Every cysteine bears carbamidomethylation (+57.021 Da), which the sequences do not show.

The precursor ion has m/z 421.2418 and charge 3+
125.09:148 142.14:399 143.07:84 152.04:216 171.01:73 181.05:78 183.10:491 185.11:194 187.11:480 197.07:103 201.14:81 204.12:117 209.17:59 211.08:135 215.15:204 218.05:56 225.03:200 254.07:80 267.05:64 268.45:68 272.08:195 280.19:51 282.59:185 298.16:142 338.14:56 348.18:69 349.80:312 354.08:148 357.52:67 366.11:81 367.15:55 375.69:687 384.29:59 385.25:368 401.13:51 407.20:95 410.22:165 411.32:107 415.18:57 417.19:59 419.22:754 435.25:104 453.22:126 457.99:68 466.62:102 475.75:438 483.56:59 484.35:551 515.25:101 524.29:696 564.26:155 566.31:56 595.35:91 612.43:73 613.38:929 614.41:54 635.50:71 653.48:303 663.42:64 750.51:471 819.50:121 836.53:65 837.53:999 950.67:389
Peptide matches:
- LTPLSHEVISR[+10.0083] 99%
Modified residues: a heavy SILAC label on R11
Calculated monoisotopic mass: 1260.7066 Da
Explained intensity: 62%
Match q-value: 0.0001
Neutral mass: 1260.704 Da
Peak identities: y7 837.53; y5 613.38; y7(2+) 419.22; y9(2+) 524.29; y6(2+) 375.69; y4 484.35; a2 187.11; y6 750.51; y8(2+) 475.75; y8 950.67; y3 385.25; b2 215.15; y2 272.08; y1 185.11; y7-18(2+) 410.22; y5-18(2+) 298.16; y7-18 819.50; b2-18 197.07; b4-18 407.20; y5-18 595.35; y5+i 614.41

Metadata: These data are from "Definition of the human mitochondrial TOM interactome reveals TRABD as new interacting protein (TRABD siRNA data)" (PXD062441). Organism: Homo sapiens. The sample: strain: HEK293 Flp-In T-REx; material: whole cell lysate; medium: SILAC DMEM high glucose with 10% dialyzed FBS; time: 72 h after siRNA transfection; silac mix: TRABD siRNA versus non-targeting siRNA. Protease: trypsin. The mass spectrometer used was Orbitrap Ascend, with HCD as the fragmentation method. The fragment scans are low resolution (about ±0.5 m/z).